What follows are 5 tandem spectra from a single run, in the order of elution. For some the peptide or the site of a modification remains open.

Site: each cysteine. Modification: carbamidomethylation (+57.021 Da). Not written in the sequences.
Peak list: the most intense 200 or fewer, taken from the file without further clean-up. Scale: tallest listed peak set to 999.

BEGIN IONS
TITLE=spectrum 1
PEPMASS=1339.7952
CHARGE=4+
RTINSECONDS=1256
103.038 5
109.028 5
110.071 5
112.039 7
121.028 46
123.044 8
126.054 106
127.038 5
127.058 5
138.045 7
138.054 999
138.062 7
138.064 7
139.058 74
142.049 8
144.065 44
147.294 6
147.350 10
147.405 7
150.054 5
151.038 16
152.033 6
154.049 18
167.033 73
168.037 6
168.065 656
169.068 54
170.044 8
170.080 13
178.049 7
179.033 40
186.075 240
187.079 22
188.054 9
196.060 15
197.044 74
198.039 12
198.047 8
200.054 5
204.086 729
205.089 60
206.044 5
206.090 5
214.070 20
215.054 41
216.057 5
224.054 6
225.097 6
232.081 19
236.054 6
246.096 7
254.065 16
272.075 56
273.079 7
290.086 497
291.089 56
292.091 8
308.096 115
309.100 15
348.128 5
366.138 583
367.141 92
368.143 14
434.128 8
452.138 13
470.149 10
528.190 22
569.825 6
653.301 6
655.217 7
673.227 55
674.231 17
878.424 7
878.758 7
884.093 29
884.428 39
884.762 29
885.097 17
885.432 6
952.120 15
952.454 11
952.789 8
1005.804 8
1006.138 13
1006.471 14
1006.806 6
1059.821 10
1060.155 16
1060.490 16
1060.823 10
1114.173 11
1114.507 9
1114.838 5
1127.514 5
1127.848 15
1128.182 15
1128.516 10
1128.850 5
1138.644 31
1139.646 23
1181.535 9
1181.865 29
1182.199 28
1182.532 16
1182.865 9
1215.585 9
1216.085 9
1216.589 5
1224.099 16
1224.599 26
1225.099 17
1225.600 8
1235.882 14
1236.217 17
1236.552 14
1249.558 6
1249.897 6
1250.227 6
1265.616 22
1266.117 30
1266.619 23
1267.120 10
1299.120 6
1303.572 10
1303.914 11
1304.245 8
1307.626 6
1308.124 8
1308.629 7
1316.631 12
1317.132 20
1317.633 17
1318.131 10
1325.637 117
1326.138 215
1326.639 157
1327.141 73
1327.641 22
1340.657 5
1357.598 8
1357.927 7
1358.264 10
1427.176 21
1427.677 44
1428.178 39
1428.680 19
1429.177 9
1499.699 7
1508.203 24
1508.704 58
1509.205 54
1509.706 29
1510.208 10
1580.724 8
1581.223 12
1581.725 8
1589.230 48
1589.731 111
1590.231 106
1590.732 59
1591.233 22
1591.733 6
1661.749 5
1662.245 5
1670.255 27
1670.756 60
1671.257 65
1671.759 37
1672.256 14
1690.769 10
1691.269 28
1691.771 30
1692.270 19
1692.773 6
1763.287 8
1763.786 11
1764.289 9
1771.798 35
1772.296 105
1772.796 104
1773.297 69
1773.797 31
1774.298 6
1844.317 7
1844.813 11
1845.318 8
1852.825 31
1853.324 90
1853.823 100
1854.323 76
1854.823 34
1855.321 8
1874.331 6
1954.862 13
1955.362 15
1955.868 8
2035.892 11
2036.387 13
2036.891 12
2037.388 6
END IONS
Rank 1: not identified

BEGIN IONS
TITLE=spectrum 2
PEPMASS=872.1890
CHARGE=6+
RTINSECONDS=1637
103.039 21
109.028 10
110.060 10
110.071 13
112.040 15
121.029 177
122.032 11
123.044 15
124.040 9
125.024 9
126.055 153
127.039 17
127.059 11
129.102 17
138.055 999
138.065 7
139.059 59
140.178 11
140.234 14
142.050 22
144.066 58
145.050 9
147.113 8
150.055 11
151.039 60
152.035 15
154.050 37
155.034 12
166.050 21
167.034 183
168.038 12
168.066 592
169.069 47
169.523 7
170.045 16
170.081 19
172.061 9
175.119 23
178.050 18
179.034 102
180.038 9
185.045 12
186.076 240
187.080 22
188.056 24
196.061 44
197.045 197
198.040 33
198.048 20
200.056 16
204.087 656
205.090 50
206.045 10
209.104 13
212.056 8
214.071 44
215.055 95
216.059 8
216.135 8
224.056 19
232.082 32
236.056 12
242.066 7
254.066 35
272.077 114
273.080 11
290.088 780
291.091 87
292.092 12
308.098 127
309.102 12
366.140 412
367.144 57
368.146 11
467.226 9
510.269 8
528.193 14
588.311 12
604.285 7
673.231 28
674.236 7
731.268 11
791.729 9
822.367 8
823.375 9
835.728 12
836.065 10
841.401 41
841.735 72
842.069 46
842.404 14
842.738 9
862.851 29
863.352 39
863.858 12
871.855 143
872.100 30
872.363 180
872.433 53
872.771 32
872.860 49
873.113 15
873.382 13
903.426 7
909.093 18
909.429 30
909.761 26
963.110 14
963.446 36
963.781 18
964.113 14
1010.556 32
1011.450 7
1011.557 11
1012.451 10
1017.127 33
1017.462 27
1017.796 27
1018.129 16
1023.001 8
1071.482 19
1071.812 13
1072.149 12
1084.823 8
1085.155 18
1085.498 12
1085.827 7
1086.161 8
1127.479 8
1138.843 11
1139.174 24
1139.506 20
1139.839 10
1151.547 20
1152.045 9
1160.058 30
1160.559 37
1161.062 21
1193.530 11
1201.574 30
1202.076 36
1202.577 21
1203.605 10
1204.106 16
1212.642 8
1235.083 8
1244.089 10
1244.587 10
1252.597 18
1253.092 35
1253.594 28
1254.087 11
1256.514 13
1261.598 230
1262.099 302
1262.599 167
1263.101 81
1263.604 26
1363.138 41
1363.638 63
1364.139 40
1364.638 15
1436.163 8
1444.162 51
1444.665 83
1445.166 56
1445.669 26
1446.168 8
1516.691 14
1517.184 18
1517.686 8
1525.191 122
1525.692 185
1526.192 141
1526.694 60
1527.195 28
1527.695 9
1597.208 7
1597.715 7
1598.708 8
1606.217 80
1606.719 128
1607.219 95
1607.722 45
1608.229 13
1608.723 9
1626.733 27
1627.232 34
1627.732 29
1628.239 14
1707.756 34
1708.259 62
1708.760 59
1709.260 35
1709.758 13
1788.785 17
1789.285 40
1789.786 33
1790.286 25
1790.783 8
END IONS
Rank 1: unidentified

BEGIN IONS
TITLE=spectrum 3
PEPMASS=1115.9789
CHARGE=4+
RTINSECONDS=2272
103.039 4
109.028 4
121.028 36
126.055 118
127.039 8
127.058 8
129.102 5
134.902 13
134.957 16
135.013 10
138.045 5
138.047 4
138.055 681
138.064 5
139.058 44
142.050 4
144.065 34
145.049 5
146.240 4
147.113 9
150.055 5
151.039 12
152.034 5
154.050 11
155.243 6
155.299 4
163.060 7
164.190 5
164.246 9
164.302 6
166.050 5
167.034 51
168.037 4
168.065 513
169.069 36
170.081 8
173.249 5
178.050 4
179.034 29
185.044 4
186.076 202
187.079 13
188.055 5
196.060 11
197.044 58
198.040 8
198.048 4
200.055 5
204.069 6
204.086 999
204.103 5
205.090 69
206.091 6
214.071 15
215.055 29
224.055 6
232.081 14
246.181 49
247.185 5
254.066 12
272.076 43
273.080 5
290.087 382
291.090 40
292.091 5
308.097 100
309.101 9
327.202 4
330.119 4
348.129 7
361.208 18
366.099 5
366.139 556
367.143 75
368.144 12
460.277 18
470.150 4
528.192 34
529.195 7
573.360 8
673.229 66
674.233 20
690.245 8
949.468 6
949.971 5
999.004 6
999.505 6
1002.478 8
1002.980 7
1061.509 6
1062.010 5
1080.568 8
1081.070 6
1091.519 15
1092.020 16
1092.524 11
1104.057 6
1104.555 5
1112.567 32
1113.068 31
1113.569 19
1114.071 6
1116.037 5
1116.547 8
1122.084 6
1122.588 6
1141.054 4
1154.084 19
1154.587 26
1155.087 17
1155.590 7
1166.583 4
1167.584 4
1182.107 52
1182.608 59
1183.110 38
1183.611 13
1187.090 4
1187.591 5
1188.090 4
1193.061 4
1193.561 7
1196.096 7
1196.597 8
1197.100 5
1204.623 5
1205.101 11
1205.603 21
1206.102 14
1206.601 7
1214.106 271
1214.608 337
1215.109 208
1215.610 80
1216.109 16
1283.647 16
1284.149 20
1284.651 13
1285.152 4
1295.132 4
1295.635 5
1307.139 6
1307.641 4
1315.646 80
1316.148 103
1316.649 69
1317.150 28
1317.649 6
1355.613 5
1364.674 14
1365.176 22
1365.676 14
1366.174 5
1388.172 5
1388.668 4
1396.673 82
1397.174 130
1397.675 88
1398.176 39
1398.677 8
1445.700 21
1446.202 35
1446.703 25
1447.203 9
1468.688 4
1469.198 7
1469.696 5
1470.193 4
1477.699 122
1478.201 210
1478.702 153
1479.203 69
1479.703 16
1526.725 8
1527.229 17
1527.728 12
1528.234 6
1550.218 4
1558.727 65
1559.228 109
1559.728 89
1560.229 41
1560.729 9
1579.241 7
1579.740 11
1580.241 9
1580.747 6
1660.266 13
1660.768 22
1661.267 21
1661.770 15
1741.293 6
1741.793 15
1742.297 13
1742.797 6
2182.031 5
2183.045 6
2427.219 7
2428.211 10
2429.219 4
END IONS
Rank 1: unidentified

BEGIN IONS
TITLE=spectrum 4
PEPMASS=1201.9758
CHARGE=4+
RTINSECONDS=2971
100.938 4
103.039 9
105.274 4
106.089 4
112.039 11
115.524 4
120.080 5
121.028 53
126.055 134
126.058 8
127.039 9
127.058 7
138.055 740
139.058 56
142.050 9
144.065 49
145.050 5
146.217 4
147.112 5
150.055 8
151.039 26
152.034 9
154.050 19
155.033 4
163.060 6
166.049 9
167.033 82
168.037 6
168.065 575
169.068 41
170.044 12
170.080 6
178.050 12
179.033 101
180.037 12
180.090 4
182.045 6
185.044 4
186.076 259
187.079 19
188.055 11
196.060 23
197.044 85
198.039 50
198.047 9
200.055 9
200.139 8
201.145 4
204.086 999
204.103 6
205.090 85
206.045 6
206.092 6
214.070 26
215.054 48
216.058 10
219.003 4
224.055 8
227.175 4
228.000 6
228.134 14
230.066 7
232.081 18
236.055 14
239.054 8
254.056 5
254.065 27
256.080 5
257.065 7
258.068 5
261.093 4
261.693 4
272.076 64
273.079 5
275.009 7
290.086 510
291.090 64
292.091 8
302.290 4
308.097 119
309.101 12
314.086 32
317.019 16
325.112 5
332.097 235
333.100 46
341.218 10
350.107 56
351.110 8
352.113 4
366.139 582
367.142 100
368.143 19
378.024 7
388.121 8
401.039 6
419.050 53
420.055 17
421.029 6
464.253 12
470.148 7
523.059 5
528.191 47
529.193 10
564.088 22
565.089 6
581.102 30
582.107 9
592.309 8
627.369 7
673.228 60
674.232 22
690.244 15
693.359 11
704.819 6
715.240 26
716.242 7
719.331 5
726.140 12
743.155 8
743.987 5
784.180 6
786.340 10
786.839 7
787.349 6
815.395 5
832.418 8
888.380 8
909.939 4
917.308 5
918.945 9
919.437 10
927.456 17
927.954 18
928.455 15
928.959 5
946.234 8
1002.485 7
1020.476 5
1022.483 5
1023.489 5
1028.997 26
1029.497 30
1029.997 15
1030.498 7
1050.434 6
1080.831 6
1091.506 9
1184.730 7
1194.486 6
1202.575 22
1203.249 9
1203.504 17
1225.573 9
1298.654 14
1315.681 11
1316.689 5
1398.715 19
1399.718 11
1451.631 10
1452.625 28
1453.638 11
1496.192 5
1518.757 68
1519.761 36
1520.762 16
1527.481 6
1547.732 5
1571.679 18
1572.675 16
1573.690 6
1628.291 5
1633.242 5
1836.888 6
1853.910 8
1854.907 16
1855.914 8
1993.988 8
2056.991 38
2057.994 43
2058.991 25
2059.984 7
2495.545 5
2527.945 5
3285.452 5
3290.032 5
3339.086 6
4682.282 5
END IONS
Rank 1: NLINDYVSNQTQGM[Oxidation]IK, glycosylated (about 2950 Da of glycan, composition uncertain), taking the precursor as the M+1 isotope peak (90%)
Peak assignments: 138.055 is HexNAc fragment oxonium; 139.058 is HexNAc fragment oxonium 13C; 144.065 is HexNAc fragment oxonium; 168.065 is HexNAc-2H2O oxonium; 169.068 is HexNAc-2H2O oxonium 13C; 186.076 is HexNAc-H2O oxonium; 187.079 is HexNAc-H2O oxonium 13C; 204.086 is HexNAc oxonium; 205.090 is HexNAc oxonium 13C; 206.092 is HexNAc oxonium 13C2; 227.175 is LI internal; 228.134 is b2; 290.086 is NeuGc-H2O oxonium; 291.090 is NeuGc-H2O oxonium 13C; 292.091 is NeuGc-H2O oxonium 13C2; 308.097 is NeuGc oxonium; 309.101 is NeuGc oxonium 13C; 341.218 is LIN internal; 366.139 is HexHexNAc oxonium; 367.142 is HexHexNAc oxonium 13C; 368.143 is HexHexNAc oxonium 13C2; 464.253 is y4; 528.191 is Hex2HexNAc oxonium; 529.193 is Hex2HexNAc oxonium 13C; 693.359 is y6; 927.456 is Y0^2; 927.954 is Y0^2 13C; 928.455 is Y0^2 13C2; 928.959 is Y0^2 13C3; 1028.997 is Y1^2; 1029.497 is Y1^2 13C; 1029.997 is Y1^2 13C2; 1030.498 is Y1^2 13C3; 2056.991 is Y1; 2057.994 is Y1 13C; 2058.991 is Y1 13C2; 2059.984 is Y1 13C3

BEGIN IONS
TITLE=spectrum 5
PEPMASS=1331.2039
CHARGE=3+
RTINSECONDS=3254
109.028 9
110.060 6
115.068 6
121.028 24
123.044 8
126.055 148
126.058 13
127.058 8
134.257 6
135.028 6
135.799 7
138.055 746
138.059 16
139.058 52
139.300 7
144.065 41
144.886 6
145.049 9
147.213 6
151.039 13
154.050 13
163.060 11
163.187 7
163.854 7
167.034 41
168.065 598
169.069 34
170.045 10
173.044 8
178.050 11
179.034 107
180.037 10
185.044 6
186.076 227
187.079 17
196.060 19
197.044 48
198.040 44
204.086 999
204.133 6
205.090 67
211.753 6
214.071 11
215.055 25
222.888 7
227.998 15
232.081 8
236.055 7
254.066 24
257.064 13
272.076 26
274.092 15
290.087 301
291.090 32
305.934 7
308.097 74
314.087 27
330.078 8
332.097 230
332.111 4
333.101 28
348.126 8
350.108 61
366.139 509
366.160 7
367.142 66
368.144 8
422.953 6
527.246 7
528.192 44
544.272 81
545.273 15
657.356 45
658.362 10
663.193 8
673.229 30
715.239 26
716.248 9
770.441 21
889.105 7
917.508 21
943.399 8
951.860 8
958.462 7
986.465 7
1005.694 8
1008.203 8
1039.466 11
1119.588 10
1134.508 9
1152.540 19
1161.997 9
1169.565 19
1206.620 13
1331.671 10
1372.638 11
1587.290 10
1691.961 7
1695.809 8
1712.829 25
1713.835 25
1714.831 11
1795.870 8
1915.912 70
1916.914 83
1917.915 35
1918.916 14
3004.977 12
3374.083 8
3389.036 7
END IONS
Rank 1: YTGN[Glycan:HexNAc5Hex4NeuGc2]ASAMFILPDQGK selected as M+1 (90%)
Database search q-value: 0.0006
Peak assignments: 138.055 is HexNAc fragment oxonium; 139.058 is HexNAc fragment oxonium 13C; 144.065 is HexNAc fragment oxonium; 168.065 is HexNAc-2H2O oxonium; 169.069 is HexNAc-2H2O oxonium 13C; 186.076 is HexNAc-H2O oxonium; 187.079 is HexNAc-H2O oxonium 13C; 204.086 is HexNAc oxonium; 205.090 is HexNAc oxonium 13C; 290.087 is NeuGc-H2O oxonium; 291.090 is NeuGc-H2O oxonium 13C; 308.097 is NeuGc oxonium; 366.139 is HexHexNAc oxonium; 367.142 is HexHexNAc oxonium 13C; 368.144 is HexHexNAc oxonium 13C2; 528.192 is Hex2HexNAc oxonium; 544.272 is y5; 545.273 is y5 13C; 657.356 is y6; 658.362 is y6 13C; 770.441 is y7; 917.508 is y8; 1152.540 is b11-NH3; 1169.565 is b11; 1206.620 is y11; 1712.829 is Y0; 1713.835 is Y0 13C; 1714.831 is Y0 13C2; 1915.912 is Y1; 1916.914 is Y1 13C; 1917.915 is Y1 13C2; 1918.916 is Y1 13C3

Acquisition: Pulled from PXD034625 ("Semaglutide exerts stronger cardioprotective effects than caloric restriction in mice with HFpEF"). The sample under study is from Mus musculus. Aged female mice were fed a high-fat diet with angiotensin II infusion to model HFpEF, then treated with semaglutide, vehicle or pair feeding, and compared with chow controls. Left ventricle and plasma proteomes were measured. Sample details: material: blood plasma. Protease: trypsin. How were the ions fragmented? By HCD.